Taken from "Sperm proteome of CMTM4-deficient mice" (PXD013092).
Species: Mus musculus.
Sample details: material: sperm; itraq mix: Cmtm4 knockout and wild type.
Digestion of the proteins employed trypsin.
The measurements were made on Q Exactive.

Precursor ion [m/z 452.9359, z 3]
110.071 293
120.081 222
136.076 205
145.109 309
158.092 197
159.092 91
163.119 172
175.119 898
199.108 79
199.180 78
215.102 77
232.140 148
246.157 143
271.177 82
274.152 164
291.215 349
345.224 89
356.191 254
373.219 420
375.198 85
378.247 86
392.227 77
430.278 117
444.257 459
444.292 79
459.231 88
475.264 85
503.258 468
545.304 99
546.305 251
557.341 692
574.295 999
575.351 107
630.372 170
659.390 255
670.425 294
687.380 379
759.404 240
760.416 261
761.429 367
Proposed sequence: [+144.1021]-ETQALILAPTR, 99%
Mods: an iTRAQ 4-plex tag on the N-terminus | Elemental formula: C57[13C]3H105N16[15N]O18 | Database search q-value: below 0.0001
Fragment ions: intact tag at 145.109 | y1-NH3 at 158.092 | y1 at 175.119 | internal PT at 199.108 | a1 at 246.157 | b1 at 274.152 | y3-NH3 at 356.191 | y3 at 373.219 | b2 at 375.198 | y4 at 444.257 | a3 at 475.264 | b3 at 503.258 | y5 at 557.341 | b4 at 574.295 | y6 at 670.425 | b5 at 687.380